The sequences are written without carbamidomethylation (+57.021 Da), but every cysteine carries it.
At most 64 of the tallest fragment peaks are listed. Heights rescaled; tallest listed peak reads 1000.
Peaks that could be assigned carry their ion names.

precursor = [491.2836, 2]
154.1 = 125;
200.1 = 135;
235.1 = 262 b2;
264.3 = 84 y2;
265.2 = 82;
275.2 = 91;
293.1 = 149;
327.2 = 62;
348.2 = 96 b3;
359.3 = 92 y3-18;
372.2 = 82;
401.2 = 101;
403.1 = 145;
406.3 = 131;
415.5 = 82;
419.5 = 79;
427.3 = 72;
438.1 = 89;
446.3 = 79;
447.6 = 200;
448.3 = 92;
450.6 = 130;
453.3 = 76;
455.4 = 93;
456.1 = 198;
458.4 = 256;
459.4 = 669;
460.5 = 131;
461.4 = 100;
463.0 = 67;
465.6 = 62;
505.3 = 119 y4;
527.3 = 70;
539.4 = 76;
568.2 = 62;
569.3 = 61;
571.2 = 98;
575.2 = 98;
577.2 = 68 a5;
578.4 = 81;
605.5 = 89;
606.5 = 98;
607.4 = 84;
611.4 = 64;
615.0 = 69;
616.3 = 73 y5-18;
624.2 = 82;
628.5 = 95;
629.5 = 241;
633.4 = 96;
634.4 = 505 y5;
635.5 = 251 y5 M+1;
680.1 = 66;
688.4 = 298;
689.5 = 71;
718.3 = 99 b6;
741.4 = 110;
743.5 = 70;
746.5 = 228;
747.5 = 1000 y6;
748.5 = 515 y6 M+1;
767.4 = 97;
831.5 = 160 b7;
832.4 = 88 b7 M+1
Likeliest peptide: SM[+15.9949]IEQLIK[+4.0251], probability 0.99
PTMs: oxidation on M2 and a SILAC label on K8; Elemental formula: C42H72[2H]4N10O14S; Calculated monoisotopic mass: 980.5514 Da; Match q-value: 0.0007; From protein: Proteasome adapter and scaffold protein ECM29 (ECPAS, Q5VYK3); Species: Homo sapiens; Stretches of unproven order: S1-M2, Q5-L6

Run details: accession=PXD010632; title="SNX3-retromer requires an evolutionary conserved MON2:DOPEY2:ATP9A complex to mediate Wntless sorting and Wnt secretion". This one is from Homo sapiens. Experimental condition: strain: RPE-1; material: cell lysate; extract: GFP nanotrap immunoprecipitation; silac channels: GFP (light), GFP-SNX3 (medium), GFP-SNX12 (heavy). Cleaved with trypsin. The instrument in this experiment was LTQ Orbitrap Velos; ions were fragmented by CID. Expect fragment mass errors of up to 0.5 m/z.